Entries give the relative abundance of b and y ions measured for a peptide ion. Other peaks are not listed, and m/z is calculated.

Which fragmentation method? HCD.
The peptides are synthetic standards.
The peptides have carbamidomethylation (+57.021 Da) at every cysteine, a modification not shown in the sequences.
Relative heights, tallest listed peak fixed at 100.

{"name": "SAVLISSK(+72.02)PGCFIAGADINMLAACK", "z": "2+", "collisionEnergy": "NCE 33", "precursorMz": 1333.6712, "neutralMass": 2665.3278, "peakList": [[147.113,5.93,"y1"],[159.076,11.49,"b2"],[258.145,100.00,"b3"],[371.229,88.72,"b4"],[484.313,29.96,"b5"],[571.345,10.43,"b6"],[1163.555,8.51,"y11"]]}

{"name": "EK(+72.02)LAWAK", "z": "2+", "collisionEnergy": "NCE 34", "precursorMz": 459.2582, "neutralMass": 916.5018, "peakList": [[147.113,62.60,"y1"],[218.150,96.97,"y2"],[330.166,21.95,"b2"],[404.229,60.64,"y3"],[443.250,10.51,"b3"],[475.266,87.84,"y4"],[588.350,100.00,"y5"]]}

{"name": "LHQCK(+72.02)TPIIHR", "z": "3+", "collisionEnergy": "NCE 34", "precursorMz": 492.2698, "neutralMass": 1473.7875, "peakList": [[156.593,1.10,"y2^2"],[175.119,30.86,"y1"],[213.135,1.42,"y3^2"],[251.150,34.11,"b2"],[312.178,13.87,"y2"],[318.203,13.24,"y5^2"],[368.727,0.67,"y6^2"],[379.209,16.05,"b3"],[425.262,42.87,"y3"],[538.346,18.58,"y4"],[635.399,100.00,"y5"],[736.446,8.92,"y6"],[840.403,0.88,"b6"],[936.562,2.89,"y7"]]}

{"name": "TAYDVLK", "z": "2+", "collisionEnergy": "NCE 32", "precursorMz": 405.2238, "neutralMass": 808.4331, "peakList": [[147.113,61.82,"y1"],[173.092,47.53,"b2"],[260.197,38.43,"y2"],[319.181,1.70,"y5^2"],[336.155,1.54,"b3"],[354.700,1.36,"y6^2"],[359.265,22.62,"y3"],[451.182,2.83,"b4"],[474.292,14.56,"y4"],[637.356,100.00,"y5"],[708.393,47.51,"y6"]]}

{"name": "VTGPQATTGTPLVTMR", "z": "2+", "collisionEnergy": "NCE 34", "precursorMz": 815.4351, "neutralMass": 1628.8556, "peakList": [[175.119,21.46,"y1"],[201.123,6.74,"b2"],[258.145,3.96,"b3"],[355.198,11.24,"b4"],[407.207,16.85,"y3"],[483.256,2.95,"b5"],[506.276,2.59,"y4"],[554.293,4.78,"b6"],[686.866,11.93,"y13^2"],[715.377,2.00,"y14^2"],[716.412,39.77,"y6"],[817.460,10.67,"y7"],[874.482,43.21,"y8"],[975.529,61.57,"y9"],[1076.577,100.00,"y10"],[1147.614,57.81,"y11"],[1275.673,14.70,"y12"],[1372.725,4.98,"y13"],[1429.747,5.65,"y14"]]}

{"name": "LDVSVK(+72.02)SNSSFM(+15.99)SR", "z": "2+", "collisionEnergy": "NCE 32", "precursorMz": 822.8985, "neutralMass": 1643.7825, "peakList": [[175.119,86.87,"y1"],[229.118,100.00,"b2"],[328.187,17.47,"b3"],[401.221,48.10,"b7^2"],[409.186,11.06,"y3"],[415.219,43.36,"b4"],[466.201,12.05,"y8^2"],[556.255,29.91,"y4"],[566.259,17.61,"y9^2"],[643.287,17.65,"y5"],[708.843,4.05,"y12^2"],[714.403,3.13,"b6"],[730.319,52.78,"y6"],[735.843,7.34,"b13^2"],[801.435,4.61,"b7"],[844.362,21.91,"y7"],[931.394,75.93,"y8"],[1131.510,69.14,"y9"],[1230.578,26.25,"y10"],[1317.610,44.36,"y11"]]}

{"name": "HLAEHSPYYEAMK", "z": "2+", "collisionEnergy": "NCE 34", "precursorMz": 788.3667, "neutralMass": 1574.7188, "peakList": [[147.113,51.51,"y1"],[251.150,100.00,"b2"],[278.153,23.61,"y2"],[322.187,9.15,"b3"],[349.190,28.78,"y3"],[451.230,35.06,"b4"],[468.222,28.64,"b8^2"],[478.233,9.20,"y4"],[549.754,15.86,"b9^2"],[588.289,13.23,"b5"],[614.275,42.46,"b10^2"],[641.296,15.56,"y5"],[649.794,35.38,"b11^2"],[675.321,31.03,"b6"],[901.412,62.74,"y7"],[935.437,11.42,"b8"],[988.444,38.16,"y8"],[1098.500,12.51,"b9"],[1125.503,24.05,"y9"],[1227.543,9.82,"b10"],[1254.546,10.29,"y10"],[1298.580,12.67,"b11"],[1325.583,62.45,"y11"]]}

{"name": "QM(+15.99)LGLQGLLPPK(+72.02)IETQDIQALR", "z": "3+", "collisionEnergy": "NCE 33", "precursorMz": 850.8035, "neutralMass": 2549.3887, "peakList": [[175.119,8.76,"y1"],[276.101,2.02,"b2"],[288.203,2.49,"y2"],[359.240,4.04,"y3"],[389.185,2.44,"b3"],[446.207,2.22,"b4"],[487.299,5.72,"y4"],[559.291,5.93,"b5"],[600.383,13.09,"y5"],[687.349,2.42,"b6"],[693.883,1.25,"y11^2"],[715.410,7.23,"y6"],[742.409,14.43,"y12^2"],[744.371,11.85,"b7"],[790.936,100.00,"y13^2"],[843.468,7.08,"y7"],[847.478,0.43,"y14^2"],[857.455,8.88,"b8"],[944.516,14.05,"y8"],[970.539,7.30,"b9"],[1032.556,0.45,"b18^2"],[1073.559,22.24,"y9"],[1186.643,19.49,"y10"],[1188.646,2.81,"b21^2"],[1386.759,5.42,"y11"],[1483.812,14.18,"y12"],[1580.864,18.74,"y13"]]}

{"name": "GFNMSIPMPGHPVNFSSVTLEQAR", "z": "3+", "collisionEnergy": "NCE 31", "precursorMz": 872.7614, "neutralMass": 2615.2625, "peakList": [[175.119,10.89,"y1"],[205.097,6.99,"b2"],[246.156,4.75,"y2"],[308.674,2.80,"y5^2"],[319.140,30.40,"b3"],[374.215,21.61,"y3"],[503.257,1.92,"y4"],[650.297,3.38,"b6"],[717.389,3.72,"y6"],[724.381,8.73,"y13^2"],[869.947,100.00,"y16^2"],[903.489,5.22,"y8"],[950.448,12.00,"b18^2"],[983.994,87.55,"y18^2"],[990.521,2.90,"y9"],[1040.536,2.09,"y19^2"],[1084.052,2.04,"y20^2"],[1137.590,27.47,"y10"],[1149.572,11.79,"y21^2"],[1251.633,21.94,"y11"],[1447.754,86.67,"y13"]]}

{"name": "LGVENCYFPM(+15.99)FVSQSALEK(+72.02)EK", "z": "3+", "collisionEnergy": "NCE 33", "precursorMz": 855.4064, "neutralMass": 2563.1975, "peakList": [[147.113,72.75,"y1"],[171.113,14.55,"b2"],[270.181,22.33,"b3"],[276.155,6.95,"y2"],[399.224,18.42,"b4"],[476.271,42.75,"y3"],[546.283,6.14,"y9^2"],[605.314,27.34,"y4"],[718.398,35.82,"y5"],[789.435,31.15,"y6"],[791.395,13.40,"y13^2"],[876.467,54.54,"y7"],[1004.526,19.58,"y8"],[1091.558,100.00,"y9"],[1190.626,16.92,"y10"],[1337.695,15.34,"y11"]]}

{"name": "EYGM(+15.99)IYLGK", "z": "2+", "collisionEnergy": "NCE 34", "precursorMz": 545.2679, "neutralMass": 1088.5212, "peakList": [[147.113,24.04,"y1"],[204.134,100.00,"y2"],[293.113,2.71,"b2"],[317.218,63.43,"y3"],[350.135,2.00,"b3"],[370.704,2.93,"y6^2"],[480.282,61.82,"y4"],[480.747,2.71,"y8^2"],[593.366,43.95,"y5"],[610.254,1.19,"b5"],[740.401,7.96,"y6"],[797.423,43.14,"y7"],[960.486,3.05,"y8"]]}

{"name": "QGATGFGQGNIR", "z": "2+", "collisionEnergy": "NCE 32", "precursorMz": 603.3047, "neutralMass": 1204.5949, "peakList": [[175.119,51.37,"y1"],[186.087,43.29,"b2"],[257.124,36.25,"b3"],[288.203,8.84,"y2"],[322.677,1.84,"y6^2"],[358.172,20.79,"b4"],[396.212,22.96,"y7^2"],[402.246,9.64,"y3"],[415.194,4.26,"b5"],[459.267,37.48,"y4"],[475.246,23.14,"y9^2"],[539.275,5.72,"y11^2"],[587.326,21.91,"y5"],[644.347,100.00,"y6"],[747.342,0.82,"b8"],[791.416,27.15,"y7"],[848.437,57.81,"y8"],[949.485,37.01,"y9"],[1020.522,26.25,"y10"],[1077.544,13.11,"y11"]]}

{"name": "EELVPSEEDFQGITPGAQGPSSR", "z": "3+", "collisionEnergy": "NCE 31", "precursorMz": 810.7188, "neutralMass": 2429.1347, "peakList": [[175.095,0.58,"y3^2"],[175.119,5.95,"y1"],[252.132,2.51,"y5^2"],[259.092,35.55,"b2"],[262.151,3.31,"y2"],[372.177,56.01,"b3"],[428.717,49.00,"y9^2"],[446.236,6.49,"y4"],[471.245,12.55,"b4"],[479.241,9.56,"y10^2"],[503.257,13.98,"y5"],[564.294,6.45,"y12^2"],[631.316,8.18,"y6"],[702.353,16.10,"y7"],[759.371,19.73,"y15^2"],[759.374,19.73,"y8"],[856.427,100.00,"y9"],[888.413,10.74,"y17^2"],[957.475,63.62,"y10"],[980.456,7.07,"y19^2"],[1070.559,3.78,"y11"],[1127.580,16.48,"y12"],[1255.639,6.82,"y13"],[1303.569,0.73,"b11"],[1360.590,2.07,"b12"],[1402.707,1.48,"y14"]]}